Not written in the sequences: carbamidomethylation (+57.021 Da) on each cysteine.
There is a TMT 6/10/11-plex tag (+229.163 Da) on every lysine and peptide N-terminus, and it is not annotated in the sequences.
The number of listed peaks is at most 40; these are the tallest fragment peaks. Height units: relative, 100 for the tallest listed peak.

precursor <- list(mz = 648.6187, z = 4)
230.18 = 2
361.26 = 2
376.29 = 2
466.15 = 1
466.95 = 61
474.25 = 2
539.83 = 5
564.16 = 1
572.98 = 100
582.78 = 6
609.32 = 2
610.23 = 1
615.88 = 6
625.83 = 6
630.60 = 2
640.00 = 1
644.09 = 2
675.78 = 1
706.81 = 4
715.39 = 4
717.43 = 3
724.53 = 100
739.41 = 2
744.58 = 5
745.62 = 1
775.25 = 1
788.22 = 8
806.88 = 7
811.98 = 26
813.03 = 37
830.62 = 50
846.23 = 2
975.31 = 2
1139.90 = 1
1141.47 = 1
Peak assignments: 376.29 -> y1+ +K | 466.95 -> y4++ +AQK | 572.98 -> y6++ +PD | 539.83 -> y8+++ +KD | 582.78 -> y9+++ +E | 625.83 -> y10+++ +E | 706.81 -> y13+++ +GGE | 744.58 -> y14+++ +L | 361.26 -> b1+ +M | 717.43 -> b5+ | 724.53 -> b9++ | 830.62 -> b11++ +PD
Possible sequences:
  MLGGEEEKDPDAQKK	very strong
Elemental formula: C101[13C]16H195N23[15N]4O35S; Precursor mass error: +0.4 ppm; Matched intensity: 75%; Cleavages seen: 8 of 14; Taxon: Mus musculus; Neutral mass: 2590.446 Da; Residues the ladder does not order: G3-E5, K8-D9, P10-D11, A12-K14

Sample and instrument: The sample comes from Mus musculus. Digested with trypsin. Fragmentation was carried out by CID. Fragment m/z values are accurate only to about 0.5.